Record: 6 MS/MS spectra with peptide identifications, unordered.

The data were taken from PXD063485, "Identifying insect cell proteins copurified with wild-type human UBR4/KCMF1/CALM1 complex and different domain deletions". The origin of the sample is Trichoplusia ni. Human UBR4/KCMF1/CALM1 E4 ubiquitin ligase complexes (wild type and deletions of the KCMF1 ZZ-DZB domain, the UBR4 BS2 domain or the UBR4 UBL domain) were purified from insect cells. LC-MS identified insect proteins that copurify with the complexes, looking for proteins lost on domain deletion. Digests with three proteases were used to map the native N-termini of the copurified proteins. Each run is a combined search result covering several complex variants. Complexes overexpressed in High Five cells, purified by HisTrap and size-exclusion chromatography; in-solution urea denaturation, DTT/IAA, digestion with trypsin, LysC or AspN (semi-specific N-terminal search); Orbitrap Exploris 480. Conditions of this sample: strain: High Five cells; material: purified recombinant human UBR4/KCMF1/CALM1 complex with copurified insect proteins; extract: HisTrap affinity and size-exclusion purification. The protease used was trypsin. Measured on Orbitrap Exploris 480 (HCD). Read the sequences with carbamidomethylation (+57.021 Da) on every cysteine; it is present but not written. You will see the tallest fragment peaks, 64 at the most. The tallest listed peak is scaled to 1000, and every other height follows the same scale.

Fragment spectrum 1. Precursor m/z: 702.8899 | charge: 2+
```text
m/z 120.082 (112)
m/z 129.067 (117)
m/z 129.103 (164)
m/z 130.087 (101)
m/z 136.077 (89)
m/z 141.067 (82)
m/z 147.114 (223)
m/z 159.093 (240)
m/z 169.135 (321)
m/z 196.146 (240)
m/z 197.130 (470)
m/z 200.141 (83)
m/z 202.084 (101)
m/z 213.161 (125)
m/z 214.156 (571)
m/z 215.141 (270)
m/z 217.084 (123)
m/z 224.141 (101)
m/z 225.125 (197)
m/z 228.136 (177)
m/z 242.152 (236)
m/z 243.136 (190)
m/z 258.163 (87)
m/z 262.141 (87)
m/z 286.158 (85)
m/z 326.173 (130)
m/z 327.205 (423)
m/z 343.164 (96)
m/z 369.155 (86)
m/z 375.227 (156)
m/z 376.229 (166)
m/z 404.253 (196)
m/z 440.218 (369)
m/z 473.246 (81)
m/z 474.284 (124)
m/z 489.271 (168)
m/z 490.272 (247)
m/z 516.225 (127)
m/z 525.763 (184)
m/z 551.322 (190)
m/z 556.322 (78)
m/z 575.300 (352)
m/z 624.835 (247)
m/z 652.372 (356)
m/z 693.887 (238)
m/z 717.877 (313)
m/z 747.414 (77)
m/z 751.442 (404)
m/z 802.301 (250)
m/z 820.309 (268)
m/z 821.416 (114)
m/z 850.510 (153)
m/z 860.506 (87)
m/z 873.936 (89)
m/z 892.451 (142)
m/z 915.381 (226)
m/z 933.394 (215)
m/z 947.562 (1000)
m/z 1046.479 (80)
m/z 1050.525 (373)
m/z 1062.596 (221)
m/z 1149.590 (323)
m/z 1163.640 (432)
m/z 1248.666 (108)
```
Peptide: QLTDPVVTFGSLK - 99%
Annotated peaks:
147.114 y1
404.253 y4
551.322 y5
652.372 y6
751.442 y7
850.510 y8
947.562 y9
474.284 y9^2
1062.596 y10
1163.640 y11
242.152 b2
129.103 y1-18
130.087 y1-17
224.141 b2-18
225.125 b2-17
326.173 b3-17
440.218 b4-18
214.156 a2
693.887 precursor-18^2
120.082 imm F

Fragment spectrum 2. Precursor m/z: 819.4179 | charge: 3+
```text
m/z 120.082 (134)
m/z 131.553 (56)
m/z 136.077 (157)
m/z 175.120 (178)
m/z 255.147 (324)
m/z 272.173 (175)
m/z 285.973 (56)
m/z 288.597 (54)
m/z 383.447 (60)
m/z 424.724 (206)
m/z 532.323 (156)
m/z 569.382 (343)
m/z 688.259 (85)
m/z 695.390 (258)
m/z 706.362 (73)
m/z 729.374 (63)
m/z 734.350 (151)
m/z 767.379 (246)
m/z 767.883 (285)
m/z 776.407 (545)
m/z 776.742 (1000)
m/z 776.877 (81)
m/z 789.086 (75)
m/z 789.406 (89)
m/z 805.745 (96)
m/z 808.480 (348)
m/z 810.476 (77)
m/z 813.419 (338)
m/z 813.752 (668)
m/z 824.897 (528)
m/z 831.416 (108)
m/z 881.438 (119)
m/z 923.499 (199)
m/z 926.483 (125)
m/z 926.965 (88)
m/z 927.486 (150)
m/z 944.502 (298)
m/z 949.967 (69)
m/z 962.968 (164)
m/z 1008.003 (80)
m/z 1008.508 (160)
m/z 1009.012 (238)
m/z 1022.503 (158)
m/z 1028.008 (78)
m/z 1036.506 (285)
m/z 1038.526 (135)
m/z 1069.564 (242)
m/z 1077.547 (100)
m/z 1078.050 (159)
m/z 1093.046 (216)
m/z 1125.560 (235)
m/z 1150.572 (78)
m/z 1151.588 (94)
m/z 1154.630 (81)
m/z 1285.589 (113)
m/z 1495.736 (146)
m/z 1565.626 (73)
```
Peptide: EGVRYSRLPLCSDDIYFLPR - 99%
Annotated peaks:
175.120 y1
272.173 y2
532.323 y4
695.390 y5
808.480 y6
923.499 y7
1038.526 y8
1125.560 y9
1285.589 y10
1495.736 y12
926.483 y15^2
1008.003 y16^2
776.407 y19^3
424.724 b7^2
767.379 b13^2
824.897 b14^2
881.438 b15^2
962.968 b16^2
1036.506 b17^2
1093.046 b18^2
255.147 y2-17
1077.547 y17-17^2
831.416 b7-17
944.502 b8-17
1154.630 b10-17
813.419 precursor-18^3
813.752 precursor-17^3
688.259 int(PLCSDD)
120.082 imm F
136.077 imm Y
767.883 b13^2+i
776.742 y19^3+i
1008.508 y16^2+i
1009.012 y16^2+2i
1078.050 y17-17^2+i

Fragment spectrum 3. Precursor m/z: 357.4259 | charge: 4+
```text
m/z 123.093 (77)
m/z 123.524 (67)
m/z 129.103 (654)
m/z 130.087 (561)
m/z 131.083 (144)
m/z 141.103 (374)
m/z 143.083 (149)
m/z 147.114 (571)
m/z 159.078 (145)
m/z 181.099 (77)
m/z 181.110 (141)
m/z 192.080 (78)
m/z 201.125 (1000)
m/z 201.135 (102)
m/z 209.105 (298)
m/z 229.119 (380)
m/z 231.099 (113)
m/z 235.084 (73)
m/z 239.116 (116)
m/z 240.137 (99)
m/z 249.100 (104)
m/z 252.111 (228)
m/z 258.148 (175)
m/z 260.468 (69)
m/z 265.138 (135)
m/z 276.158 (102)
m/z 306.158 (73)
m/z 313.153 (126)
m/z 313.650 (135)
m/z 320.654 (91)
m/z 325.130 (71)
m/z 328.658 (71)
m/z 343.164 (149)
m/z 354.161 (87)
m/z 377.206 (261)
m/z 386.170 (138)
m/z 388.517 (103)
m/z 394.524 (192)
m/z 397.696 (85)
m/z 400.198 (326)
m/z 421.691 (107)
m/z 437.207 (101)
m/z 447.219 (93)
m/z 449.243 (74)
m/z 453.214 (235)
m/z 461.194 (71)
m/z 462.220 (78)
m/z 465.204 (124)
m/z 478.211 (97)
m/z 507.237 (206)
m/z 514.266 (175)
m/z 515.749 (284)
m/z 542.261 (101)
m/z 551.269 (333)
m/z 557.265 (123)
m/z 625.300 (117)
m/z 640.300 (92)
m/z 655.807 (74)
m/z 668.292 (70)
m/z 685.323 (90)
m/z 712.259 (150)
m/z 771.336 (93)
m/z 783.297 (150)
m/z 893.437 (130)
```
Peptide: VEPAHNHQHTEK - 99%
Annotated peaks:
147.114 y1
276.158 y2
377.206 y3
514.266 y4
260.468 y6^3
893.437 y7
447.219 y7^2
515.749 y8^2
551.269 y9^2
400.198 y10^3
229.119 b2
129.103 y1-18
130.087 y1-17
258.148 y2-18
625.300 y5-17
313.153 y5-17^2
507.237 y8-17^2
542.261 y9-18^2
655.807 y11-17^2
201.125 a2
181.110 int(AH-28)
209.105 int(AH)
231.099 int(TE)
239.116 int(HT)
252.111 int(HN)
306.158 int(PAH)
557.265 int(PAHNH)
685.323 int(PAHNHQ)

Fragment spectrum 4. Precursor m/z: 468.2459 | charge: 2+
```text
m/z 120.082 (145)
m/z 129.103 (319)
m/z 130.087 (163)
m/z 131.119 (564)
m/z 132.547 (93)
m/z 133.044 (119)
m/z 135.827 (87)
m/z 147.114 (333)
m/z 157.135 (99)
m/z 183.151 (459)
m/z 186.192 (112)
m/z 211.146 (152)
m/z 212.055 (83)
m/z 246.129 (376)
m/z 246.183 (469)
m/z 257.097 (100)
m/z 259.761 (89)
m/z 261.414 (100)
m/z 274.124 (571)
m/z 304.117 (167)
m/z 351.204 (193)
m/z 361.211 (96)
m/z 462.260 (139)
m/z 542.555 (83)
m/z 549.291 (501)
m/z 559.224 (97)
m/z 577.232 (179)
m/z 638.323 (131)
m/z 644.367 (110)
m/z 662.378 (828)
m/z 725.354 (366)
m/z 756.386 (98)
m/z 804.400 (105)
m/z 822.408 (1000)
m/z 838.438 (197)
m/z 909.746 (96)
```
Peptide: ICLSTDVK - 99%
Annotated peaks:
147.114 y1
246.183 y2
361.211 y3
462.260 y4
549.291 y5
662.378 y6
822.408 y7
274.124 b2
129.103 y1-18
130.087 y1-17
644.367 y6-18
804.400 y7-18
246.129 a2
304.117 int(STD)
133.044 imm C(cam)

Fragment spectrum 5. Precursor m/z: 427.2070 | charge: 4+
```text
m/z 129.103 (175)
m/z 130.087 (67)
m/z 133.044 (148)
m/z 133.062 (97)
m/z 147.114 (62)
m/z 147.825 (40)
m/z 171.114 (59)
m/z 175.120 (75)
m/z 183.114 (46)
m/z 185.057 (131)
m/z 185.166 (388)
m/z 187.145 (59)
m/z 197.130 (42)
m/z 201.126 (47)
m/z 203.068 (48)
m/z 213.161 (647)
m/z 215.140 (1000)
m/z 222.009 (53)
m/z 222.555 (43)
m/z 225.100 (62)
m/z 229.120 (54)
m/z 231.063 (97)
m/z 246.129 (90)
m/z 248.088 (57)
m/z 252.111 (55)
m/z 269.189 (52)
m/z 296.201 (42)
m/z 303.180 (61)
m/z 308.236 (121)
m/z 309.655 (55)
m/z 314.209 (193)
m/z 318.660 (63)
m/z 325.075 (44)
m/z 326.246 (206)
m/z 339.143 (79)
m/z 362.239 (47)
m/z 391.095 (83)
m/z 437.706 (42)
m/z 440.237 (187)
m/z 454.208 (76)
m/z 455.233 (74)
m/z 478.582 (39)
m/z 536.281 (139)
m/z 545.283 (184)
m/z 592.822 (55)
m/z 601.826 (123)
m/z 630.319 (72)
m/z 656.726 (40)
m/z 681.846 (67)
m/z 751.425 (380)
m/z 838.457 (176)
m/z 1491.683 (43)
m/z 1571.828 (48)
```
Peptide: LDDCLGGHSPTIHQR - 99%
Annotated peaks:
175.120 y1
303.180 y2
440.237 y3
751.425 y6
838.457 y7
545.283 y10^2
601.826 y11^2
681.846 y12^2
229.120 b2
536.281 y10-18^2
592.822 y11-18^2
201.126 a2
252.111 int(GGH)
339.143 int(GGHS)
391.095 int(DDC)
133.044 imm C(cam)

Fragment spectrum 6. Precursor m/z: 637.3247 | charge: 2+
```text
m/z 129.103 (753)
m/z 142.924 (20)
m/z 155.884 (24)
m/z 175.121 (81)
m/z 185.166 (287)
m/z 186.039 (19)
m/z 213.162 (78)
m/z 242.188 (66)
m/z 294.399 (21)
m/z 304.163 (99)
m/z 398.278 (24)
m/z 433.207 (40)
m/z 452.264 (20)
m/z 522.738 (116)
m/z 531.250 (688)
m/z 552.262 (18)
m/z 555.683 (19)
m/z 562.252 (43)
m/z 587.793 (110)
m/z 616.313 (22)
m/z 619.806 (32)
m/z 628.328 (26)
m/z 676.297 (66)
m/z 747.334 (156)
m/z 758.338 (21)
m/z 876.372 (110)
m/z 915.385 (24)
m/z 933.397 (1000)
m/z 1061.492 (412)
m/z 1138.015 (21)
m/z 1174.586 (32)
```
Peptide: VLKGEANEEER - 99%
Annotated peaks:
175.121 y1
304.163 y2
433.207 y3
562.252 y4
676.297 y5
747.334 y6
876.372 y7
933.397 y8
1061.492 y9
531.250 y9^2
1174.586 y10
587.793 y10^2
213.162 b2
398.278 b4
915.385 y8-18
522.738 y9-17^2
185.166 a2
628.328 precursor-18^2
242.188 int(LK)